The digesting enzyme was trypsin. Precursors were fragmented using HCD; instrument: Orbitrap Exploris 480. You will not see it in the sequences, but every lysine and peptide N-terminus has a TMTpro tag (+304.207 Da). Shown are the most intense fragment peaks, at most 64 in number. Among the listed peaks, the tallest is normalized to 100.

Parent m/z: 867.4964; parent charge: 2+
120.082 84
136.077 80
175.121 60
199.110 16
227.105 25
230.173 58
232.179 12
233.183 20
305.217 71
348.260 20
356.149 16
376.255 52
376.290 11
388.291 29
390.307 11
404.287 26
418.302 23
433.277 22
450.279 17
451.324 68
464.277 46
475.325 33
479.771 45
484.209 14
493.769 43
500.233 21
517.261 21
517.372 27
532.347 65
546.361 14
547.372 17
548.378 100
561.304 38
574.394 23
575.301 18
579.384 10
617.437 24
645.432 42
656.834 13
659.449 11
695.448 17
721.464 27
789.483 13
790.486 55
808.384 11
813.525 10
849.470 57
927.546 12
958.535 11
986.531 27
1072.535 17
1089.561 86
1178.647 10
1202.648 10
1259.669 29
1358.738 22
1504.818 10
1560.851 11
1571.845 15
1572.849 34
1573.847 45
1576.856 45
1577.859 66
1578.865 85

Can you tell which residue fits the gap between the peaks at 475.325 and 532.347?
Gap 57.022: glycine (G), residue mass 57.021.

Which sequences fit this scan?
AVGIPALGFSPMNR
Confidence in the match: confident, 99%
Not ruled out: none

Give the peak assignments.
120.082 = imm(F), 175.121 = y1+, 305.217 = cleaved tag, 348.260 = a1+, 376.255 = b1+, 475.325 = b2+, 500.233 = y4-NH3+, 517.261 = y4+, 532.347 = b3+, 617.437 = a4+, 645.432 = b4+, 808.384 = y7+, 813.525 = b6+, 1072.535 = y10-NH3+, 1089.561 = y10+, 1202.648 = y11+, 1259.669 = y12+, 1358.738 = y13+